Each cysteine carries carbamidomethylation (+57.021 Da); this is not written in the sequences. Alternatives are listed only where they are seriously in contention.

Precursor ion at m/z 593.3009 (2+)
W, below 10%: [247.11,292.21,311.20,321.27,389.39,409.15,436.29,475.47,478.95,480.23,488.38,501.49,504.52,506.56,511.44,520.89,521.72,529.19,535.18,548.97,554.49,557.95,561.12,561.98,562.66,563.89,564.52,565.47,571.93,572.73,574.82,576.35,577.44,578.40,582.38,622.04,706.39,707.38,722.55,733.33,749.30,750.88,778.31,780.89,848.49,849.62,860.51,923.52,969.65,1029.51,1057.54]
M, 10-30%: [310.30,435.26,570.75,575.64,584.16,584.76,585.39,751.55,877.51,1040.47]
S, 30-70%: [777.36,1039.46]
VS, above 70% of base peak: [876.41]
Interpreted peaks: y(2) 310.30 | y(3) 409.15 | y(4) 480.23 | y(7) 751.55 | y(9) 1029.51 | b(3) 435.26 | b(6) 706.39 | b(7) 777.36 | b(8) 876.41 | b(9) 1039.46 | p-H2O++ 584.16 | b(3) 13C 436.29 | b(6) 13C 707.38 | b(7) 13C 778.31 | b(8) 13C 877.51 | b(9) 13C 1040.47
Leading candidate: RYDEAAAVYK (99%)
Modified residues: none
Error: +3.9 ppm
Matched intensity: 55%
Protein: Stress-induced protein sti1, putative (Tb05.26K5.210, Q57ZX0)
Position in protein: 86-95
Species: Trypanosoma brucei
Residues whose order the peaks leave open: Y2-D3, E4-A6

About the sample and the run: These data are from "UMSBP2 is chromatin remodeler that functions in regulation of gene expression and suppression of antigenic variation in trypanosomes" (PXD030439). Organism(s): Trypanosoma brucei. Cell lysate passed over TbUMSBP2 affinity column; high-salt eluates separated by SDS-PAGE, bands excised and trypsin-digested; peptides analysed by LC-MS/MS on LTQ Orbitrap. Conditions of this sample: material: cell lysate; treatment: affinity pull-down with TbUMSBP2 bait; extract: high-salt eluate, SDS-PAGE gel band, tryptic digest. The proteins underwent trypsin digestion. Run on LTQ Orbitrap, fragmented with CID. Fragment masses are of low resolution, good to about 0.5 m/z.